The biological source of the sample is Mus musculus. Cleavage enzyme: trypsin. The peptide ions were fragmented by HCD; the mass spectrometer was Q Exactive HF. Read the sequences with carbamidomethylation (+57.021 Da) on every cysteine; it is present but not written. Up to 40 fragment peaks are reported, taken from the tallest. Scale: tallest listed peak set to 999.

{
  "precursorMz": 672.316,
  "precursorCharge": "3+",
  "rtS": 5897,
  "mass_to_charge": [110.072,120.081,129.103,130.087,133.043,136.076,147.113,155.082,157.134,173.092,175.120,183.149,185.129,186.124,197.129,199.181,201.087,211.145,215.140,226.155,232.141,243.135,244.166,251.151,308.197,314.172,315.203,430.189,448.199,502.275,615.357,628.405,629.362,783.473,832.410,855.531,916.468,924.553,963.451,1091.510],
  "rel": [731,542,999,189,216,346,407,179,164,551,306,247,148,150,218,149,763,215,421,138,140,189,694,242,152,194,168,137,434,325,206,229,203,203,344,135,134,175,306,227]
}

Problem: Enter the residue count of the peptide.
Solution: Its length is 18 residues.

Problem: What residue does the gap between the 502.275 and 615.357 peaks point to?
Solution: Observed difference: 113.082. Matching residue: leucine or isoleucine (L/I). Residue mass: 113.084.

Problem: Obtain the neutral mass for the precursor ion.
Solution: 2013.926 Da, the result of (m/z minus 1.00728) times 3.

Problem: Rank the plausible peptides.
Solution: AELACLEHQMGCLGNVGR
Estimated confidence: confident, 99%

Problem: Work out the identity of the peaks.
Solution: {"110.072": "imm H", "133.043": "imm C(cam)", "173.092": "a(2)", "175.120": "y(1)", "201.087": "b(2)", "232.141": "y(2)", "314.172": "b(3)", "502.275": "y(5)", "615.357": "y(6)", "832.410": "y(8)", "963.451": "y(9)", "1091.510": "y(10)"}

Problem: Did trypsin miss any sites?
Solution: Missed sites: 0.

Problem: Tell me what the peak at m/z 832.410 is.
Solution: m/z 832.410 represents y(8), namely the last 8 residues (GCLGNVGR), charge 1+.

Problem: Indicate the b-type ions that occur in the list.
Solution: b2 and b3.

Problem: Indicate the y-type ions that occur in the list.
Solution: y1, y2, y5, y6, y8, y9 and y10.